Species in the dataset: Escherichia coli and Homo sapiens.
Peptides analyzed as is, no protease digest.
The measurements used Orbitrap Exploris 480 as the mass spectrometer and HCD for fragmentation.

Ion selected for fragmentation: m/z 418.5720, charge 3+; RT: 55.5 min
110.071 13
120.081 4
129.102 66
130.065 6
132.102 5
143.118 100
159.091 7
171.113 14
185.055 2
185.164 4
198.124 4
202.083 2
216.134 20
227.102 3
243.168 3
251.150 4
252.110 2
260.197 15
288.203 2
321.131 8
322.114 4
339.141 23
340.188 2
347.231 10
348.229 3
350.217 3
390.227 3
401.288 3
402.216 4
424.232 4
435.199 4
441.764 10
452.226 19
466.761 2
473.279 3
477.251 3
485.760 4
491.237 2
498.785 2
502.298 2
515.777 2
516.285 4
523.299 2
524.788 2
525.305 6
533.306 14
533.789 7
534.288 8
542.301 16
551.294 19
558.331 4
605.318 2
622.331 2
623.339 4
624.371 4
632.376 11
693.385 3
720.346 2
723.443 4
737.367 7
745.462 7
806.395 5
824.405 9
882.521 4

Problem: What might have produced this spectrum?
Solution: GLSNHLVWSKL 99%

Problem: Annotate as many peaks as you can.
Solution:
mz,ion
132.102,y1
260.197,y2
347.231,y3
533.306,y4
632.376,y5
745.462,y6
882.521,y7
441.764,y7++
498.785,y8++
542.301,y9++
171.113,b2
622.331,b6
243.168,y2-NH3
516.285,y4-NH3
533.789,y9-NH3++
491.237,b5-H2O
143.118,a2
198.124,internal SK-H2O
202.083,internal SN
216.134,internal SK
251.150,internal HL
252.110,internal NH
321.131,internal SNH-H2O
339.141,internal SNH
350.217,internal HLV
402.216,internal WSK
452.226,internal LSNH
110.071,imm(H)
159.091,imm(W)
534.288,y9-NH3++ isotope

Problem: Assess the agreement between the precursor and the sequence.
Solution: A theoretical m/z of 418.5715 puts the error at +1.1 ppm.